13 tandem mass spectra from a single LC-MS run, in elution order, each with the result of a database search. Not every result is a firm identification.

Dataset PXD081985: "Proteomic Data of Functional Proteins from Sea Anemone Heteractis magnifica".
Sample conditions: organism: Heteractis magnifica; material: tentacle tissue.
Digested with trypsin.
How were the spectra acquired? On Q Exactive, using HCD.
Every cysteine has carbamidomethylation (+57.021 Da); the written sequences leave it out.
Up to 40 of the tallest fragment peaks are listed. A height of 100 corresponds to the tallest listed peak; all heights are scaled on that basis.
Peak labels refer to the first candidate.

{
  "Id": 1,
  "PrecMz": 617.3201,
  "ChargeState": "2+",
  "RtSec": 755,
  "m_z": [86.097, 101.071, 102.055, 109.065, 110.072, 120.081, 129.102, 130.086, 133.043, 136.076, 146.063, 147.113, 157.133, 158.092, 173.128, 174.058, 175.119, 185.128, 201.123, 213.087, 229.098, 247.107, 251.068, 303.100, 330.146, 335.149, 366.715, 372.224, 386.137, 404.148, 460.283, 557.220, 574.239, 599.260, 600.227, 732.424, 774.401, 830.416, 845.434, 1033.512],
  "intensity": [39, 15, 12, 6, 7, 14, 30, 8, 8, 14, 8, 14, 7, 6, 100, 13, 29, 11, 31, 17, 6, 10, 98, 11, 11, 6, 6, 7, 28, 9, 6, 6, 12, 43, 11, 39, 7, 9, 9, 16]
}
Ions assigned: no ion series assigned
Top candidate: no reliable match
Measured neutral mass: 1232.626 Da

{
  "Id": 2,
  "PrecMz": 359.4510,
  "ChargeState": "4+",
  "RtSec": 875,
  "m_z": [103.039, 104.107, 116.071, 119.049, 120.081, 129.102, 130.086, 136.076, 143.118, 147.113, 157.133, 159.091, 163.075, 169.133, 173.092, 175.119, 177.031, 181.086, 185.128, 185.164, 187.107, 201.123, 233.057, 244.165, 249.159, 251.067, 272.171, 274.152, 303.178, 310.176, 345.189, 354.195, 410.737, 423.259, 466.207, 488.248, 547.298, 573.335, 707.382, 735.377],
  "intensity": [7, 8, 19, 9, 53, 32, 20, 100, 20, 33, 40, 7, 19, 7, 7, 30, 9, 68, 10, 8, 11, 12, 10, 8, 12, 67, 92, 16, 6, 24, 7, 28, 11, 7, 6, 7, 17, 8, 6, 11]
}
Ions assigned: y1-H2O = 129.102, y1-NH3 = 130.086, immonium Y = 136.076, y1 = 147.113, y2 = 310.176, y3 = 423.259, a6 = 707.382, b6 = 735.377
Top candidate: RKESYAIYIYK with an M+1 precursor (fair, 75%); alternatively none of these (speculative, 25%)
Measured neutral mass: 1433.775 Da (M+1 peak)

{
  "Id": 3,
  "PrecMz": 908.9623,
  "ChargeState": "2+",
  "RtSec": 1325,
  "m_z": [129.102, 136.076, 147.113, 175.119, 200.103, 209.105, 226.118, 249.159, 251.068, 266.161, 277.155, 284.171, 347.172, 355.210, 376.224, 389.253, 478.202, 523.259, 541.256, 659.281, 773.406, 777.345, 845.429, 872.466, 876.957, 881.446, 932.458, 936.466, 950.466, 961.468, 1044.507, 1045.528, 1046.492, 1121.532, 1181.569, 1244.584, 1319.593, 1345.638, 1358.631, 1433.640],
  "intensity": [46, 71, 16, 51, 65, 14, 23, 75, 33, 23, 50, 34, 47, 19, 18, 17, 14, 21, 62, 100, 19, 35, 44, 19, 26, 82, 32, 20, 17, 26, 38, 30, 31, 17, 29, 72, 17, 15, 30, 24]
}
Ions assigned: y1 = 175.119, y9 = 1046.492, y11 = 1345.638
Top candidate: LNKDWLSQAQEQEAR with an M+1 precursor (tentative, 45%); alternatively PGAKGPEGPPGPTGRQGEK (speculative, 15%); alternatively none of these (tentative, 40%)
Measured neutral mass: 1815.910 Da (M+1 peak)

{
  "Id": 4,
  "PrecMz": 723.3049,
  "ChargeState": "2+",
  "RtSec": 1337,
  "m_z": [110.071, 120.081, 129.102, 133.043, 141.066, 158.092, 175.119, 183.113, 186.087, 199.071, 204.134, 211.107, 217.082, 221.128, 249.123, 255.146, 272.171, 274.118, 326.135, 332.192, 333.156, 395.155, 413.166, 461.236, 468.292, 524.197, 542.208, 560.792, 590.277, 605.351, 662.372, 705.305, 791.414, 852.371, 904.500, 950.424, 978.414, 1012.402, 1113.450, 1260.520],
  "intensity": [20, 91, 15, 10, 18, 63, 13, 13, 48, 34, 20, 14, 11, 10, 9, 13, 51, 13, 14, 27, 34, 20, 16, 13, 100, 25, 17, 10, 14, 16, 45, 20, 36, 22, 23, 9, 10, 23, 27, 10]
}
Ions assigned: no ion series assigned
Top candidate: none found
Measured neutral mass: 1444.595 Da

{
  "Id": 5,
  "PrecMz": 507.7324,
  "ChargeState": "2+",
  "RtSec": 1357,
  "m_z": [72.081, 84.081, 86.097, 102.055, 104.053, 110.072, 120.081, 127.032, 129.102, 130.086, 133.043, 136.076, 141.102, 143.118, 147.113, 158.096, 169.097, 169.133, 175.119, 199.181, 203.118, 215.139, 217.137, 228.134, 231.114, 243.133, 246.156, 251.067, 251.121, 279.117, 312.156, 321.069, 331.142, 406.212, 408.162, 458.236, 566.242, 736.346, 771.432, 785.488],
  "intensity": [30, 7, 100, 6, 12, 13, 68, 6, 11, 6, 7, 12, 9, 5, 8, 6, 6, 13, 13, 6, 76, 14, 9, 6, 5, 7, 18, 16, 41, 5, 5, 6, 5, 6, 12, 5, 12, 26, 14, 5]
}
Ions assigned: immonium V = 72.081, immonium K-NH3 = 84.081, immonium L/I = 86.097, immonium M = 104.053, immonium F = 120.081, y1-H2O = 129.102, y1-NH3 = 130.086, immonium C(cam) = 133.043, y1 = 147.113, a2 = 251.121, b2 = 279.117, int CC = 321.069, int GIC = 331.142, y3 = 406.212, y4 = 566.242, y6 = 736.346
Top candidate: FMGICCVK (tentative, 60%); alternatively none of these (tentative, 40%)
Measured neutral mass: 1013.450 Da

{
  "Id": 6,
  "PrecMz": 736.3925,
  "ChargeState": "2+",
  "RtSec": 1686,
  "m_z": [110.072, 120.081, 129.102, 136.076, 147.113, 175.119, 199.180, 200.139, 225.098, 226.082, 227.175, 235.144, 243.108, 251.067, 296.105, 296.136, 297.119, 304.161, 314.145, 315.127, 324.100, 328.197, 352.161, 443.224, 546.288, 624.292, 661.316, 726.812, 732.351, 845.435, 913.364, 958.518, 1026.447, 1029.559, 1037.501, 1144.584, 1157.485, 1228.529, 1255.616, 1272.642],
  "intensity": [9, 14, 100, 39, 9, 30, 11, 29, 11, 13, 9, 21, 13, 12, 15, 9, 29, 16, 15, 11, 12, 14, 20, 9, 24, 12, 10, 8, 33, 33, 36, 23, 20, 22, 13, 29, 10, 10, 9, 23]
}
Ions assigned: no ion series assigned
Top candidate: unassigned
Measured neutral mass: 1470.770 Da

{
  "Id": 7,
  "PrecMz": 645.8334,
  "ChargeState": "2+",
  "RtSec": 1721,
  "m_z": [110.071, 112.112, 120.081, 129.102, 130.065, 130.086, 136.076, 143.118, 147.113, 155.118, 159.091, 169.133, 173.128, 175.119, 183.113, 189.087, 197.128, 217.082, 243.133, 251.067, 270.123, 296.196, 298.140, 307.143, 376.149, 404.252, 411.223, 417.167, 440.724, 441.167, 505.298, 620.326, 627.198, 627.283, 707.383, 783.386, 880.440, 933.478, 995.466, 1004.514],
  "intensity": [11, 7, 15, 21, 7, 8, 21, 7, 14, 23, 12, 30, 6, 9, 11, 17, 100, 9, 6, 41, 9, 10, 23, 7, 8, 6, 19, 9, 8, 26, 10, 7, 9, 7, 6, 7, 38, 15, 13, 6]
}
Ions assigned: a1 = 112.112, y1-H2O = 129.102, y1-NH3 = 130.086, immonium Y = 136.076, y1 = 147.113, a2 = 169.133, int DT-CO = 189.087, b2 = 197.128, int DT = 217.082, b3 = 296.196, int DPY = 376.149, y4 = 404.252, b4 = 411.223, y8++ = 440.724, y5 = 505.298, y6 = 620.326, y7 = 783.386, y8 = 880.440, y9 = 995.466
Top candidate: [Delta:H(2)C(2)]-LGVDPYDTTGVK (good, 85%); alternatively none of these (speculative, 15%)
Bond coverage: 8 of 11
Measured neutral mass: 1289.652 Da
Order not shown by the fragments: L1-G2, T9-V11

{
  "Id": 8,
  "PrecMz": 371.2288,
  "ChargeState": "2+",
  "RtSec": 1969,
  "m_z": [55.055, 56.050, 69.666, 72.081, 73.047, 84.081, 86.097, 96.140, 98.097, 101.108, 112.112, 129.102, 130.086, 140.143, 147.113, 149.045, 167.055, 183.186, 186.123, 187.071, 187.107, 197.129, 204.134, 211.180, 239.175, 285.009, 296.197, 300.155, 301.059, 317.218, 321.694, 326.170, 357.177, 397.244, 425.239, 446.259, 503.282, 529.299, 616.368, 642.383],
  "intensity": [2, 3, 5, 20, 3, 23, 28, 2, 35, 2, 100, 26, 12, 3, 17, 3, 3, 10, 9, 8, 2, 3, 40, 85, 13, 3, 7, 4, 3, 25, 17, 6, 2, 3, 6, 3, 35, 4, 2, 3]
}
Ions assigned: immonium V = 72.081, immonium K-NH3 = 84.081, immonium L/I = 86.097, a1 = 98.097, immonium K = 101.108, y1-H2O = 129.102, y1-NH3 = 130.086, y1 = 147.113, y2-H2O = 186.123, int GE = 187.071, y2-NH3 = 187.107, y2 = 204.134, a2 = 211.180, b2 = 239.175, b3 = 296.197, int LGE = 300.155, y3 = 317.218, int GELG = 357.177, a4 = 397.244, b4 = 425.239, y4 = 446.259, y5 = 503.282, y6 = 616.368
Top candidate: [Delta:H(2)C(2)]-VLGELGK (good, 85%); alternatively none of these (speculative, 15%)
Bond coverage: 6 of 6
Measured neutral mass: 740.443 Da
Order not shown by the fragments: none

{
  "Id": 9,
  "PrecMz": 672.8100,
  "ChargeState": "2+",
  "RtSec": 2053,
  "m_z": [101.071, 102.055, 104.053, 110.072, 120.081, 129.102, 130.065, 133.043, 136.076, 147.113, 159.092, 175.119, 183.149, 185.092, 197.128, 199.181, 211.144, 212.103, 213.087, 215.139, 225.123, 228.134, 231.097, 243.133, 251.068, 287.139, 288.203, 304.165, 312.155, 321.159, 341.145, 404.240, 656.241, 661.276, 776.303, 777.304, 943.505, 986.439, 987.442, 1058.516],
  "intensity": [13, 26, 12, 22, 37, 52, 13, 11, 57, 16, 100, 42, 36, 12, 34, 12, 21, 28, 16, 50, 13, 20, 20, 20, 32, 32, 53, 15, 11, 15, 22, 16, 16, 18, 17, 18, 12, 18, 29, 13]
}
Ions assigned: a1 = 102.055, immonium C(cam) = 133.043, immonium Y = 136.076, y1 = 175.119, a2 = 215.139, b2-H2O = 225.123, b2 = 243.133, y2-NH3 = 321.159, y4 = 661.276, y5 = 776.303, y5 iso1 = 777.304, y7 = 986.439, y7 iso1 = 987.442
Top candidate: EINPLDYCYR with an M+2 precursor (good, 95%)
Bond coverage: 5 of 9
Measured neutral mass: 1343.605 Da (M+2 peak)
Order not shown by the fragments: E1-I2, P4-L5, Y7-Y9

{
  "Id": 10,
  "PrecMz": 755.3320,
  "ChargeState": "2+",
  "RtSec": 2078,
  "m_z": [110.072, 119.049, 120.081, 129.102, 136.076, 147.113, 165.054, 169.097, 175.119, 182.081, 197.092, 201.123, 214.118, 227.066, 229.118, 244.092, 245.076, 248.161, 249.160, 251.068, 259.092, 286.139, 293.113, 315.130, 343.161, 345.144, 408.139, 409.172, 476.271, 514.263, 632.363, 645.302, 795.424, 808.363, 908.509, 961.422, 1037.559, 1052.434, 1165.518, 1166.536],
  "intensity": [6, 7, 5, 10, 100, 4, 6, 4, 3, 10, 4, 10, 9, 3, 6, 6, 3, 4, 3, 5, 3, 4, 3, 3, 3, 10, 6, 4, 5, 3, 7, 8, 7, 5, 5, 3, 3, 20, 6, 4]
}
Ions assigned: immonium Y = 136.076, y1 = 182.081, int DL-CO = 201.123, int ED-H2O = 227.066, int DL = 229.118, int DQ = 244.092, int ED = 245.076, int YE = 293.113, int ADQ = 315.130, y2 = 345.144, int YED = 408.139, b5 = 514.263, b6 = 645.302, b7 = 808.363, b9 = 1052.434, b10 = 1165.518
Top candidate: KADQAMYEDLYY (firm, 99%)
Bond coverage: 6 of 11
Measured neutral mass: 1508.649 Da
Order not shown by the fragments: K1-A5, E8-D9

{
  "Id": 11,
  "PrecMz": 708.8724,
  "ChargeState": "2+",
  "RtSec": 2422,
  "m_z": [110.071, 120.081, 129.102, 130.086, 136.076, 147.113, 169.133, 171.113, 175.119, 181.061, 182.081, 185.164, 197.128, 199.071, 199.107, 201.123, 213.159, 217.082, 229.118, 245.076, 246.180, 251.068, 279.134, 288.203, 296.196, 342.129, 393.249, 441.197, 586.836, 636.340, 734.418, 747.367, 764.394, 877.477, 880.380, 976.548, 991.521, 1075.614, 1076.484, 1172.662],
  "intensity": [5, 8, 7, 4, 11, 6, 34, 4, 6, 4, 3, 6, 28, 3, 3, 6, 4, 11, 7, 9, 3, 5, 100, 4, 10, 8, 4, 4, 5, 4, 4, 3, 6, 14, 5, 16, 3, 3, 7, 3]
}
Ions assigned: immonium F = 120.081, y1-H2O = 129.102, y1-NH3 = 130.086, y1 = 147.113, a2 = 217.082, b2 = 245.076, y2 = 246.180, int PVV = 296.196, b3 = 342.129, y3 = 393.249, b4 = 441.197, y10++ = 586.836, y5 = 636.340, y6-NH3 = 747.367, y6 = 764.394, y7 = 877.477, y8 = 976.548, y9 = 1075.614, y10 = 1172.662
Top candidate: DEPVVIQNEFVK (firm, 99%)
Bond coverage: 9 of 11
Measured neutral mass: 1415.730 Da
Order not shown by the fragments: D1-E2, N8-E9

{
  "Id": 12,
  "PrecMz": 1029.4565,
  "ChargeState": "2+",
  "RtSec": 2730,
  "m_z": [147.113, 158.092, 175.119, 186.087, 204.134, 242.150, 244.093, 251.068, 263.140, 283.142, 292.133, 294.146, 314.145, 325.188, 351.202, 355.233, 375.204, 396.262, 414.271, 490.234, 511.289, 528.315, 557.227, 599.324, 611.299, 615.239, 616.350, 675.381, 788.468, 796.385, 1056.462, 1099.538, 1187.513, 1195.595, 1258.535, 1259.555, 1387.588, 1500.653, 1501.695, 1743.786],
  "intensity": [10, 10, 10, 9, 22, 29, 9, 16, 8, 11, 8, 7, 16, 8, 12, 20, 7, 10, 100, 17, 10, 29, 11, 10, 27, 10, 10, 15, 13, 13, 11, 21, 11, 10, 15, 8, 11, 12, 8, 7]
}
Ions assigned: y1 = 147.113, a2 = 158.092, b2 = 186.087, y2 = 204.134, b3 = 314.145, y3 = 351.202, b5 = 557.227, y7 = 796.385, y9 = 1056.462, y10 = 1187.513, y11 = 1258.535, y12 = 1387.588, y13 = 1500.653
Top candidate: NAQNELEAMMESKDDFGK with an M+1 precursor (firm, 99%)
Bond coverage: 11 of 17
Measured neutral mass: 2056.898 Da (M+1 peak)
Order not shown by the fragments: N1-A2, N4-E5, M10-E11, S12-D15

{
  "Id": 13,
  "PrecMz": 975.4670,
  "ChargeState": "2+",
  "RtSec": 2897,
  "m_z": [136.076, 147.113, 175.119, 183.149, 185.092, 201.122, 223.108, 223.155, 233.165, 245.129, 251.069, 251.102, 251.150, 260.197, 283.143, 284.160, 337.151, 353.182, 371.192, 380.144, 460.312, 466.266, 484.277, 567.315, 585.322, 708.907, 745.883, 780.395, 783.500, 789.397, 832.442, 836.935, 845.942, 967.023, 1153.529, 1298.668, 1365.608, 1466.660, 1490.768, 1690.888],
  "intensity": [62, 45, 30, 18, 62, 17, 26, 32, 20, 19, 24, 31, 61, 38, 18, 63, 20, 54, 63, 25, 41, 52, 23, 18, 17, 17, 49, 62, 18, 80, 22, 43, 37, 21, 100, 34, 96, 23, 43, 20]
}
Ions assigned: immonium Y = 136.076, y1 = 175.119, b2 = 185.092, int SL = 201.122, b3 = 284.160, b4-H2O = 353.182, b4 = 371.192, b5-H2O = 466.266, b5 = 484.277, b6-H2O = 567.315, b6 = 585.322, y10 = 1153.529, y12 = 1365.608, y13 = 1466.660
Top candidate: [Delta:H(2)C(2)]-TGVSLTPDPYATISCEGR (tentative, 40%); alternatively none of these (tentative, 60%)
Measured neutral mass: 1948.919 Da